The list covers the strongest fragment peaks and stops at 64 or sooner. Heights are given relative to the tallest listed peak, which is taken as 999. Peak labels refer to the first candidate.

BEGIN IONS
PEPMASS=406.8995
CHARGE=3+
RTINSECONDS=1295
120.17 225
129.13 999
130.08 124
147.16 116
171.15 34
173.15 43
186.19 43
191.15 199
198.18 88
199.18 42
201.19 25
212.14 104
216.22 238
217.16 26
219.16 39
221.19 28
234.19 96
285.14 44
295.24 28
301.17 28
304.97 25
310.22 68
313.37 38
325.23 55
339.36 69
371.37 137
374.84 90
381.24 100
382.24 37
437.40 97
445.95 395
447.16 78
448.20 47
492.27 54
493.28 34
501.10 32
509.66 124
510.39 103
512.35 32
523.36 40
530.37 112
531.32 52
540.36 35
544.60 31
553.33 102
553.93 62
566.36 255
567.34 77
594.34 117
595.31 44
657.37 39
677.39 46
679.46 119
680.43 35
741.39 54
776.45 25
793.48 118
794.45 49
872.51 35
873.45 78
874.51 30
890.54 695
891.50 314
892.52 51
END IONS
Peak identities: 120.17 -> F immonium; 129.13 -> y1-H2O; 147.16 -> y1; 173.15 -> a2; 191.15 -> y3^2; 201.19 -> b2; 216.22 -> y2-H2O; 234.19 -> y2; 381.24 -> y3; 382.24 -> y3 13C; 445.95 -> y8^2; 492.27 -> y4-NH3; 509.66 -> y9^2; 523.36 -> b5-NH3; 540.36 -> b5; 553.33 -> y10^2; 566.36 -> y5; 567.34 -> y5 13C; 679.46 -> y6; 680.43 -> y6 13C; 776.45 -> y7-NH3; 793.48 -> y7; 794.45 -> y7 13C; 872.51 -> y8-H2O; 890.54 -> y8; 891.50 -> y8 13C
Peptide: LSKPNLGQFSK, 99%
Modified residues: none
Formula: C55H91N15O16
Error: -0.1 ppm
Explained intensity: 67%
Cleavages seen: 9 of 10
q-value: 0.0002
From protein: Large ribosomal subunit protein uL3 (rplC, B8I7X9)
Species: Ruminiclostridium cellulolyticum

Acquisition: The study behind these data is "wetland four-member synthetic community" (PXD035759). A four-species synthetic wetland community (cellulolytic fermenter, sulfate reducer, hydrogenotrophic and acetoclastic methanogens) was grown on cellulose for 7 days, with or without daily sulfate addition, to study cross-feeding and the response to sulfate intrusion. Sample conditions: organism: Ruminiclostridium cellulolyticum + Desulfovibrio vulgaris + Methanospirillum hungatei + Methanosaeta concilii; strain: H10 + Hildenborough + JF-1 + GP6; material: cells (quad-culture cell pellet); medium: modified VM medium with 10 g/L cellulose. Enzymatic digestion was performed using trypsin. The mass spectrometer used was LTQ Orbitrap Elite, with HCD as the fragmentation method. Low-resolution MS/MS; allow 0.5 m/z on fragment masses.